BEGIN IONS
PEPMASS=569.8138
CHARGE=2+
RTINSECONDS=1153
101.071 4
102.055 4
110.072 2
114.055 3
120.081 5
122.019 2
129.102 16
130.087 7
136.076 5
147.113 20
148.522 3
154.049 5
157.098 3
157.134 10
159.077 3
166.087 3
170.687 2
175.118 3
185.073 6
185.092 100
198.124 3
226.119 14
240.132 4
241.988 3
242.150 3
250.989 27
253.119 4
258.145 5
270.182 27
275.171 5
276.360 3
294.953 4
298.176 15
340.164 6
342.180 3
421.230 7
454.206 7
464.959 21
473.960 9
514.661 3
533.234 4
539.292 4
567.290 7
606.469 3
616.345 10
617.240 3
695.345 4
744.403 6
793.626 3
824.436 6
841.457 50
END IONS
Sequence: (ac)-AALPQNNLQK
Conf.: 99%
Close rivals: n/a
Modifications: acetylation on the N-terminus; Calculated mass: 1137.6142 Da; Explained intensity: 69%; Cleavages seen: 7 of 9; Measured neutral mass: 1137.613 Da; Residues whose order the peaks leave open: N6-L8
Peak labels: y1 (147.113), y2 (275.171), y5 (616.345), y6 (744.403), y7 (841.457), y7^2 (421.230), b1 (114.055), b2 (185.092), b3 (298.176), y1-H2O (129.102), y1-NH3 (130.087), y2-NH3 (258.145), y7-NH3 (824.436), a2 (157.098), a3 (270.182), int. PQ-CO (198.124), int. PQ (226.119), int. LQ (242.150), int. PQN (340.164), int. NNL (342.180), int. PQNN (454.206), int. PQNNL (567.290), int. PQNNLQ (695.345), imm. Q (101.071)

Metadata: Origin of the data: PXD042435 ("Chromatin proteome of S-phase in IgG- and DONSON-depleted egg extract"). The sample was prepared from Xenopus laevis. Conditions of this sample: material: egg extract replicating chromatin; fraction: band 04. Protease used: trypsin. Instrument = Orbitrap Fusion Lumos.